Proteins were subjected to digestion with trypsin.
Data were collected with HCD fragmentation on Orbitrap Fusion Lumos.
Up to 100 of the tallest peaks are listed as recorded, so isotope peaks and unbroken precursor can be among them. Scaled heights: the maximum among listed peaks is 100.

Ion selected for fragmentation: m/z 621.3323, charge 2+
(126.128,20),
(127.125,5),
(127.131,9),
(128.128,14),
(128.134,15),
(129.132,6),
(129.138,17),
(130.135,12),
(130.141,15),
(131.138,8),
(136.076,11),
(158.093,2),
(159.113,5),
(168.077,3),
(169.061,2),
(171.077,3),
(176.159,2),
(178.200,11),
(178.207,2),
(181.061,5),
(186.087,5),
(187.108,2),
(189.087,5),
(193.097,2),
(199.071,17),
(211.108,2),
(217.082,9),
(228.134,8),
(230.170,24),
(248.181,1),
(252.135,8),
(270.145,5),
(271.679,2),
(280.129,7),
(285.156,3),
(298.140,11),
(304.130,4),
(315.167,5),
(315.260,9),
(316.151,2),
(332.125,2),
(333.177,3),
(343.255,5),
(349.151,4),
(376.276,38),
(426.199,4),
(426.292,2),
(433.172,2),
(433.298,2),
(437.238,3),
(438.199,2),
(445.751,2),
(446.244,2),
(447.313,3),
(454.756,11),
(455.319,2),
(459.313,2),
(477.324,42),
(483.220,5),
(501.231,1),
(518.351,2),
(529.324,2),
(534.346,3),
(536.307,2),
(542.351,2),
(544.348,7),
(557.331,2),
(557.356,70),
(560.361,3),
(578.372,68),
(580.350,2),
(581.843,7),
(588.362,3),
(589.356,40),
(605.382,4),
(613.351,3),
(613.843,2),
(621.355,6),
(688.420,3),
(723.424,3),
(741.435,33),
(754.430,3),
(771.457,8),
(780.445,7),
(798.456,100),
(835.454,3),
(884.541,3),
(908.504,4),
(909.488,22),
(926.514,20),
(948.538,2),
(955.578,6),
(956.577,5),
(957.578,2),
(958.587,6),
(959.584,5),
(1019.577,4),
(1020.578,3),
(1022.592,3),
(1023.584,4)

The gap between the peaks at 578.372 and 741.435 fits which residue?
The observed gap, 163.063, agrees with the residue mass of tyrosine (Y), 163.063.

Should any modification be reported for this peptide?
Yes; a TMT 6/10/11-plex tag on K9.

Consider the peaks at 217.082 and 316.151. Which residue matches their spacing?
Observed 99.069, residue mass 99.068, matched to valine (V).

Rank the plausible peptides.
ESVQGYTTK[+229.1629], almost certain, 99%

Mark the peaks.
126.13 -> tag reporter; 127.13 -> tag reporter; 127.13 -> tag reporter; 128.13 -> tag reporter; 128.13 -> tag reporter; 129.13 -> tag reporter; 129.14 -> tag reporter; 130.14 -> tag reporter; 130.14 -> tag reporter; 131.14 -> tag reporter; 136.08 -> immonium Y; 158.09 -> internal-QG-CO; 159.11 -> internal-SV-CO; 186.09 -> internal-QG; 187.11 -> internal-SV; 189.09 -> a2; 199.07 -> b2-H2O; 217.08 -> b2; 228.13 -> internal-VQ; 230.17 -> tag ion; 285.16 -> internal-VQG; 298.14 -> b3-H2O; 315.17 -> internal-SVQ; 316.15 -> b3; 349.15 -> internal-QGY; 376.28 -> y1; 426.20 -> b4-H2O; 454.76 -> y6-H2O++; 459.31 -> y2-H2O; 477.32 -> y2; 483.22 -> b5-H2O; 501.23 -> b5; 560.36 -> y3-H2O; 578.37 -> y3; 723.42 -> y4-H2O; 741.44 -> y4; 780.45 -> y5-H2O; 798.46 -> y5; 908.50 -> y6-H2O; 909.49 -> y6-NH3; 926.51 -> y6

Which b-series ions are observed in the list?
b2, b3 and b5.

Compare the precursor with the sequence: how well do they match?
Error -0.1 ppm vs. calculated m/z 621.3324.